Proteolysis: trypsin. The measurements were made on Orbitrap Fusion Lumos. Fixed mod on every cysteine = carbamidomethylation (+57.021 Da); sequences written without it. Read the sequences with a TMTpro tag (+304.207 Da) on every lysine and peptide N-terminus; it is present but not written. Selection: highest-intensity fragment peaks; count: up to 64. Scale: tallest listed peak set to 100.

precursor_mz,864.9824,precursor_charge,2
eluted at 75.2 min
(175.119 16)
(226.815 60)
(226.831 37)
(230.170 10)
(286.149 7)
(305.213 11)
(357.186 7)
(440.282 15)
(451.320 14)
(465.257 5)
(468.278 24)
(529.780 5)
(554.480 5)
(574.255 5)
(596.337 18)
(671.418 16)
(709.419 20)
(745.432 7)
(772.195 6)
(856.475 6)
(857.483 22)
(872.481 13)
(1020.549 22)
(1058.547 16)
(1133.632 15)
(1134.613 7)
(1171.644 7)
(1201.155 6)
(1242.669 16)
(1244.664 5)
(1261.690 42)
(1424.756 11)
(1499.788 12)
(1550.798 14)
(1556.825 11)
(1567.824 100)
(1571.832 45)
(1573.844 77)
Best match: YQLYGELALAQR
Estimated confidence: almost certain
Also possible: nothing close
Formula: C73[13C]7H126N18[15N]2O22; Calculated monoisotopic mass: 1727.9531 Da; Mass error: -1.7 ppm; Backbone bonds with an ion: 7 of 11; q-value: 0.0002; Observed mass: 1727.950 Da; Order taken from the database: G5-E6, L7-A8, L9-Q11
Fragment ions: 175.119 = y1, 671.418 = y6, 857.483 = y8, 1020.549 = y9, 1133.632 = y10, 1261.690 = y11, 468.278 = b1, 596.337 = b2, 709.419 = b3, 872.481 = b4, 1058.547 = b6, 1242.669 = b8, 286.149 = y2-NH3, 357.186 = y3-NH3, 1244.664 = y11-NH3, 440.282 = a1, 856.475 = precursor-NH3^2, 305.213 = cleaved tag